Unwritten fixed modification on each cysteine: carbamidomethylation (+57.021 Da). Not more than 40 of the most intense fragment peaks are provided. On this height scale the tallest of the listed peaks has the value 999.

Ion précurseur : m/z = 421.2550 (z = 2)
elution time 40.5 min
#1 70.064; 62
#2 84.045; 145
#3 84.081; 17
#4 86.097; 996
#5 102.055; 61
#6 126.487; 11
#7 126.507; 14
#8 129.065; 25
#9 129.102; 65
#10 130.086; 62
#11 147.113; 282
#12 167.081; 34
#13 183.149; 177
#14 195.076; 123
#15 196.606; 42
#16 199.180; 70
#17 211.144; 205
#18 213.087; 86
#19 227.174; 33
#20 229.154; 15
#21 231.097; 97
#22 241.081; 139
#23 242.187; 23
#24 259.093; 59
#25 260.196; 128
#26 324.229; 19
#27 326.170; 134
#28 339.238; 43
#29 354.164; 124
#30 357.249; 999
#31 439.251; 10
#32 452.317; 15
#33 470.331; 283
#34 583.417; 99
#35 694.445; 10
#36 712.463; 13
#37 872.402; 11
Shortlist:
1) EEILPLK (prob. 99%)
Calculated mass: 840.4957 Da
Bond coverage: 6 of 6
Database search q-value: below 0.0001
From protein: acetyl-CoA C-acyltransferase (SMACR_03432, A0A8S8ZM99)
Taxon: Sordaria macrospora
Fragment annotation:
mz,ion
70.064,imm(P)
84.045,imm(E-H2O)
84.081,imm(K-NH3)
86.097,imm(L/I)
102.055,a1
129.102,y1-H2O
130.086,y1-NH3
147.113,y1
183.149,internal-LP-CO
199.180,internal-IL-CO
211.144,internal-LP
227.174,internal-IL
231.097,a2
241.081,b2-H2O
242.187,y2-H2O
259.093,b2
260.196,y2
324.229,internal-ILP
339.238,y3-H2O
354.164,b3-H2O
357.249,y3
470.331,y4
583.417,y5
694.445,y6-H2O
712.463,y6

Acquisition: Species of origin: Sordaria macrospora. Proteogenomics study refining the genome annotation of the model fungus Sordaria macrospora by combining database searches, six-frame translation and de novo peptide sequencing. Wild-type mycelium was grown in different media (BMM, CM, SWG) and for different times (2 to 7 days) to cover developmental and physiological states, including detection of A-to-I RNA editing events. Recorded for this sample: strain: R19027 (wild type); genotype: wild type; genome: PRJNA391581; material: mycelium; time: 7 days; medium: BMM liquid medium; method: trypsin digestion, pH 8. The protease used was trypsin.